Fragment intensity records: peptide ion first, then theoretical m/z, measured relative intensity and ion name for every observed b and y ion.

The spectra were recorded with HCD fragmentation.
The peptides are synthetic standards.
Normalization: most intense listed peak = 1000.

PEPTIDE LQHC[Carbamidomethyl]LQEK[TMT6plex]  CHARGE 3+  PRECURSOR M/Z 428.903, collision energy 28
productMz=242.150, I=50, ion=b2
productMz=270.123, I=40, ion=b4++
productMz=317.192, I=30, ion=y3++
productMz=326.665, I=70, ion=b5++
productMz=376.276, I=660, ion=y1
productMz=379.209, I=80, ion=b3
productMz=390.695, I=110, ion=b6++
productMz=453.749, I=20, ion=y5++
productMz=455.216, I=30, ion=b7++
productMz=505.318, I=1000, ion=y2
productMz=522.279, I=130, ion=y6++
productMz=539.240, I=200, ion=b4
productMz=586.308, I=50, ion=y7++
productMz=633.377, I=190, ion=y3
productMz=652.324, I=200, ion=b5
productMz=746.461, I=20, ion=y4
productMz=780.382, I=40, ion=b6
productMz=906.492, I=30, ion=y5

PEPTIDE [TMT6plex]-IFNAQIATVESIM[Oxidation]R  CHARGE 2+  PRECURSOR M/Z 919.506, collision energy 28
productMz=175.119, I=280, ion=y1
productMz=322.154, I=30, ion=y2
productMz=343.254, I=1000, ion=b1
productMz=435.238, I=30, ion=y3
productMz=490.323, I=380, ion=b2
productMz=522.270, I=320, ion=y4
productMz=604.366, I=300, ion=b3
productMz=651.313, I=80, ion=y5
productMz=675.403, I=240, ion=b4
productMz=748.382, I=10, ion=y13++
productMz=750.381, I=50, ion=y6
productMz=803.461, I=320, ion=b5
productMz=851.429, I=90, ion=y7
productMz=916.545, I=310, ion=b6
productMz=922.466, I=180, ion=y8
productMz=987.582, I=140, ion=b7
productMz=1035.550, I=70, ion=y9
productMz=1088.630, I=60, ion=b8
productMz=1163.609, I=60, ion=y10
productMz=1187.699, I=60, ion=b9
productMz=1234.646, I=50, ion=y11
productMz=1316.741, I=110, ion=b10
productMz=1348.689, I=60, ion=y12
productMz=1403.773, I=30, ion=b11
productMz=1495.757, I=90, ion=y13
productMz=1663.893, I=10, ion=b13

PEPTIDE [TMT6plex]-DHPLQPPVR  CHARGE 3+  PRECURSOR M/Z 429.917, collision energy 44
productMz=175.119, I=360, ion=y1
productMz=234.650, I=20, ion=y4++
productMz=241.632, I=100, ion=b2++
productMz=274.187, I=30, ion=y2
productMz=290.158, I=30, ion=b3++
productMz=345.197, I=1000, ion=b1
productMz=346.700, I=10, ion=b4++
productMz=355.221, I=40, ion=y6++
productMz=371.240, I=200, ion=y3
productMz=410.729, I=10, ion=b5++
productMz=468.293, I=400, ion=y4
productMz=482.256, I=910, ion=b2
productMz=596.352, I=90, ion=y5
productMz=692.393, I=30, ion=b4
productMz=709.436, I=50, ion=y6
productMz=806.488, I=20, ion=y7

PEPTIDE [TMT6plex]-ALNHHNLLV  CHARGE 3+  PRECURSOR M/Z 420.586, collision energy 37
productMz=118.086, I=150, ion=y1
productMz=231.170, I=50, ion=y2
productMz=301.207, I=70, ion=b1
productMz=333.200, I=80, ion=b4++
productMz=401.730, I=350, ion=b5++
productMz=414.291, I=90, ion=b2
productMz=458.751, I=1000, ion=b6++
productMz=515.293, I=100, ion=b7++
productMz=528.334, I=360, ion=b3
productMz=665.393, I=870, ion=b4
productMz=802.452, I=10, ion=b5

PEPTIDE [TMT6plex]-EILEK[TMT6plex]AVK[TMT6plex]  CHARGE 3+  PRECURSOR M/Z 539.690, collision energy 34
productMz=359.213, I=710, ion=b1
productMz=376.276, I=540, ion=y1
productMz=452.323, I=840, ion=y4++
productMz=472.297, I=320, ion=b2
productMz=475.344, I=280, ion=y2
productMz=516.845, I=360, ion=y5++
productMz=536.344, I=490, ion=b5++
productMz=546.381, I=290, ion=y3
productMz=571.863, I=550, ion=b6++
productMz=573.387, I=730, ion=y6++
productMz=585.381, I=250, ion=b3
productMz=621.397, I=540, ion=b7++
productMz=629.929, I=1000, ion=y7++
productMz=714.424, I=320, ion=b4

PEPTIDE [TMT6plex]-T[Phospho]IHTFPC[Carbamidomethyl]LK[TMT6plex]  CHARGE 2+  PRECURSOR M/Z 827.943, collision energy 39
productMz=376.276, I=510, ion=y1
productMz=411.184, I=130, ion=b1
productMz=489.360, I=130, ion=y2
productMz=566.313, I=20, ion=y7++
productMz=649.390, I=70, ion=y3
productMz=746.443, I=1000, ion=y4
productMz=893.512, I=300, ion=y5
productMz=994.559, I=230, ion=y6
productMz=1131.618, I=80, ion=y7
productMz=1244.702, I=40, ion=y8

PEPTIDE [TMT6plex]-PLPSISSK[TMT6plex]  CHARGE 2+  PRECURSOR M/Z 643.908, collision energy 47
productMz=327.223, I=290, ion=b1
productMz=376.276, I=520, ion=y1
productMz=440.307, I=1000, ion=b2
productMz=463.308, I=470, ion=y2
productMz=537.360, I=20, ion=b3
productMz=550.340, I=700, ion=y3
productMz=624.392, I=240, ion=b4
productMz=663.424, I=160, ion=y4
productMz=737.476, I=60, ion=b5
productMz=750.456, I=140, ion=y5
productMz=824.508, I=40, ion=b6
productMz=847.509, I=610, ion=y6
productMz=960.593, I=40, ion=y7

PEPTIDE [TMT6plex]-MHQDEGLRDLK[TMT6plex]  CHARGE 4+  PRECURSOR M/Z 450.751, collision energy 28
productMz=249.638, I=360, ion=b2++
productMz=313.668, I=420, ion=b3++
productMz=361.211, I=450, ion=b1
productMz=371.181, I=520, ion=b4++
productMz=376.276, I=270, ion=y1
productMz=380.748, I=120, ion=y4++
productMz=399.540, I=20, ion=b8+++
productMz=434.912, I=170, ion=y9+++
productMz=435.702, I=110, ion=b5++
productMz=437.290, I=80, ion=y5++
productMz=437.882, I=80, ion=b9+++
productMz=464.213, I=70, ion=b6++
productMz=465.800, I=700, ion=y6++
productMz=475.577, I=20, ion=b10+++
productMz=480.598, I=80, ion=y10+++
productMz=489.360, I=90, ion=y2
productMz=498.270, I=800, ion=b2
productMz=520.755, I=10, ion=b7++
productMz=530.322, I=630, ion=y7++
productMz=587.835, I=1000, ion=y8++
productMz=604.387, I=50, ion=y3
productMz=626.328, I=10, ion=b3
productMz=651.864, I=370, ion=y9++
productMz=656.319, I=10, ion=b9++
productMz=720.394, I=10, ion=y10++

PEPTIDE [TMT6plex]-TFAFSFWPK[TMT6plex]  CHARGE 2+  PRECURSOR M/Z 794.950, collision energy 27
productMz=331.218, I=190, ion=b1
productMz=376.276, I=70, ion=y1
productMz=473.328, I=1000, ion=y2
productMz=478.286, I=120, ion=b2
productMz=549.323, I=240, ion=b3
productMz=659.408, I=270, ion=y3
productMz=696.392, I=160, ion=b4
productMz=783.424, I=220, ion=b5
productMz=806.476, I=170, ion=y4
productMz=893.508, I=220, ion=y5
productMz=930.492, I=320, ion=b6
productMz=1040.577, I=120, ion=y6
productMz=1111.614, I=100, ion=y7
productMz=1116.572, I=300, ion=b7
productMz=1258.682, I=40, ion=y8

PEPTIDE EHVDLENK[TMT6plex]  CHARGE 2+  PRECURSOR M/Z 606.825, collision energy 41
productMz=267.109, I=1000, ion=b2
productMz=366.177, I=170, ion=b3
productMz=376.276, I=210, ion=y1
productMz=490.319, I=270, ion=y2
productMz=619.361, I=270, ion=y3
productMz=732.445, I=180, ion=y4
productMz=847.472, I=280, ion=y5
productMz=946.541, I=170, ion=y6

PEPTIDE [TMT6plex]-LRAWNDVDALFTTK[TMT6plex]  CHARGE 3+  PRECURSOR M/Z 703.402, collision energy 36
productMz=250.181, I=10, ion=b2++
productMz=376.276, I=150, ion=y1
productMz=435.761, I=20, ion=b5++
productMz=477.323, I=310, ion=y2
productMz=493.274, I=560, ion=b6++
productMz=499.355, I=10, ion=b2
productMz=542.809, I=70, ion=b7++
productMz=578.371, I=530, ion=y3
productMz=600.322, I=1000, ion=b8++
productMz=635.841, I=610, ion=b9++
productMz=692.383, I=280, ion=b10++
productMz=725.440, I=570, ion=y4
productMz=765.917, I=60, ion=b11++
productMz=816.441, I=20, ion=b12++
productMz=838.524, I=120, ion=y5
productMz=870.515, I=20, ion=b5
productMz=909.561, I=150, ion=y6
productMz=985.542, I=110, ion=b6
productMz=1024.588, I=80, ion=y7
productMz=1084.610, I=10, ion=b7
productMz=1123.656, I=70, ion=y8
productMz=1199.637, I=190, ion=b8
productMz=1270.674, I=150, ion=b9
productMz=1383.758, I=80, ion=b10
productMz=1530.827, I=10, ion=b11

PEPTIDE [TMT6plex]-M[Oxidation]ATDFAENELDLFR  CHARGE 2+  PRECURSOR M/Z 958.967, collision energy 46
productMz=175.119, I=860, ion=y1
productMz=322.187, I=180, ion=y2
productMz=377.206, I=80, ion=b1
productMz=435.271, I=1000, ion=y3
productMz=448.243, I=30, ion=b2
productMz=550.298, I=90, ion=y4
productMz=663.382, I=140, ion=y5
productMz=664.317, I=90, ion=b4
productMz=792.425, I=40, ion=y6
productMz=811.386, I=50, ion=b5
productMz=882.423, I=30, ion=b6
productMz=906.468, I=100, ion=y7
productMz=1011.465, I=20, ion=b7
productMz=1035.510, I=30, ion=y8
productMz=1106.548, I=30, ion=y9
productMz=1253.616, I=130, ion=y10
productMz=1368.643, I=70, ion=y11
productMz=1540.728, I=20, ion=y13